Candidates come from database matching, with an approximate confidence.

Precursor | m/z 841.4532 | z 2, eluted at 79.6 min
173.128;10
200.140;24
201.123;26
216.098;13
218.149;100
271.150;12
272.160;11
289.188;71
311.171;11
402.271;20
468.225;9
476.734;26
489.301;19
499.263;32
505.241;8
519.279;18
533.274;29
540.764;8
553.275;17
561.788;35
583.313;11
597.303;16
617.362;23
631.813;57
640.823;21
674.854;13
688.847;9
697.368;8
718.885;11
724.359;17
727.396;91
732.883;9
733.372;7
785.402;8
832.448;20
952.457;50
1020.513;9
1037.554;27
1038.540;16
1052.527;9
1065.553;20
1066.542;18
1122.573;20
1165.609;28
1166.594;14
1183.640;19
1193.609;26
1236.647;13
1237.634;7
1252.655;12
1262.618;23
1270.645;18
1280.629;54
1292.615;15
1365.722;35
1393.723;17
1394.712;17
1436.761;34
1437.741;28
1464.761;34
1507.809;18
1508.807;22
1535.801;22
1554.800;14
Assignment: IDNRPGAGGNIGASLAAK, probability 0.99
PTMs: none | Formula: C70H120N24O24 | Mass error: +0.7 ppm | Explained intensity: 79% | From protein: Extra-cytoplasmic Solute Receptor (bug, Q1LH33) | Neutral mass: 1680.892 Da
Peak assignments:
- y2, 218.149
- y16^2, 727.396
- y3, 289.188
- b14-18^2, 631.813
- b14, 1280.629
- b10, 952.457
- b12^2, 561.788
- a15, 1365.722
- b16, 1464.761
- y16-17, 1436.761
- b4, 499.263
- b11^2, 533.274
- a13, 1165.609
- a11, 1037.554
- a2, 201.123
- b13, 1193.609
- b10^2, 476.734
- y2-18, 200.140
- y7, 617.362
- b14-18, 1262.618
- b17, 1535.801
- b14^2, 640.823
- p-18^2, 832.448
- y4, 402.271
- b12, 1122.573
- b11, 1065.553
- y14, 1183.640
- y5, 489.301
- b16-17^2, 724.359
- b12-17^2, 553.275
- b15, 1393.723
- b13^2, 597.303
- internal GAS, 216.098
- internal NR, 271.150
- y16-17^2, 718.885
- y3-17, 272.160
- y14-18^2, 583.313
- b10-17^2, 468.225
- b15-17^2, 688.847
- b16^2, 732.883
- b15^2, 697.368

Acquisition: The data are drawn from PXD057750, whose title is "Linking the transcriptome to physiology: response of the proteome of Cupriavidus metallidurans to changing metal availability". Species sampled: Cupriavidus metallidurans CH34. Sample conditions: medium: Tris-buffered mineral salt medium with sodium gluconate. Enzyme: trypsin. Setup: Orbitrap Exploris 480, HCD.